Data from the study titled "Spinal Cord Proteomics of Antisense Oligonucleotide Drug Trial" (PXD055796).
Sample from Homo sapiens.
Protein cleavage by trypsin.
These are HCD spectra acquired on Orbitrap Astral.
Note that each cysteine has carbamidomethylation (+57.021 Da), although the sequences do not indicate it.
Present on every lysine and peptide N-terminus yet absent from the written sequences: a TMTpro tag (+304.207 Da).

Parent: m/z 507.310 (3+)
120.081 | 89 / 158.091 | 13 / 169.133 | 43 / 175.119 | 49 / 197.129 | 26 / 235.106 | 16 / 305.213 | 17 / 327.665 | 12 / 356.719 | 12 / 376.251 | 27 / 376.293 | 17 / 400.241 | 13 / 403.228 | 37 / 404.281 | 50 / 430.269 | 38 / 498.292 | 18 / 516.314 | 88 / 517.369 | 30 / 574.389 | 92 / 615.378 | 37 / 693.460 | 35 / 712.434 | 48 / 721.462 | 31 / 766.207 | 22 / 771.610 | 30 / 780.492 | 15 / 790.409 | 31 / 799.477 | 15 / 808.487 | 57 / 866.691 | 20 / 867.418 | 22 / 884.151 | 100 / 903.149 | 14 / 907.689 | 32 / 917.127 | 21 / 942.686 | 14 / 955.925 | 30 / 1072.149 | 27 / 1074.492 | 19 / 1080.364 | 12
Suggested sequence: VLGFSPVIIDR, confident
Mods: only the fixed ones
Elemental formula: C65[13C]7H119N15[15N]2O18
Monoisotopic mass: 1518.9095 Da
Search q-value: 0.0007
Protein match: Isoform 2 of Caspase recruitment domain-containing protein 19 (CARD19, Q96LW7-2)
Protein positions: 156-166
Taxon: Homo sapiens
Precursor neutral mass: 1518.908 Da
Order not fixed by the main ion series: I9-D10
Explained peaks: 120.081: imm F; 158.091: y1-NH3; 169.133: int(PV-CO); 175.119: y1; 197.129: int(PV); 235.106: int(FS); 305.213: tag ion; 356.719: y6++; 376.293: a1; 400.241: y7++; 403.228: y3; 404.281: b1; 516.314: y4; 517.369: b2; 574.389: b3; 615.378: y5; 693.460: a4; 712.434: y6; 721.462: b4; 780.492: a5; 799.477: y7; 808.487: b5